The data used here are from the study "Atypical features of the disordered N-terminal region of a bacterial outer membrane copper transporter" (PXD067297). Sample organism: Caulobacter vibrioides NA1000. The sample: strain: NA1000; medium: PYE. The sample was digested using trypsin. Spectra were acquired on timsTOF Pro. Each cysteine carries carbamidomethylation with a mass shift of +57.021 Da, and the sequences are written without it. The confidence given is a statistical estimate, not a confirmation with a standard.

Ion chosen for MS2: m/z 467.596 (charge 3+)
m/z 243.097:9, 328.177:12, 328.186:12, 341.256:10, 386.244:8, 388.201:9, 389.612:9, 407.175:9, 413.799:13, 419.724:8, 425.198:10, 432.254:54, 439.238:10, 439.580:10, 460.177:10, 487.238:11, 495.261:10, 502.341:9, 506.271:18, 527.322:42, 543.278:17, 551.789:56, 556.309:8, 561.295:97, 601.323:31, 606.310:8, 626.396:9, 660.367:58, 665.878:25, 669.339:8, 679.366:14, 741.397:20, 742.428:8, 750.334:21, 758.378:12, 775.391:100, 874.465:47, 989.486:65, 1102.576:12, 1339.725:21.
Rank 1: AKVLDVDVEKER
Probability: 99%
Elemental formula: C60H105N17O21 | Calculated monoisotopic mass: 1399.7671 Da | Backbone bonds with an ion: 8 of 11 | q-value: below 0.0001
Peaks accounted for:
y(6): 775.391
y(4): 561.295
y(8): 989.486
y(5): 660.367
y(9) 2+: 551.789
y(3): 432.254
y(7): 874.465
b(5): 527.322
y(10) 2+: 601.323
y(4)-H2O: 543.278
y(9): 1102.576
internal-VLD: 328.186
y(6)-NH3: 758.378
internal-KVL: 341.256
b(6): 626.396
y(6) 2+: 388.201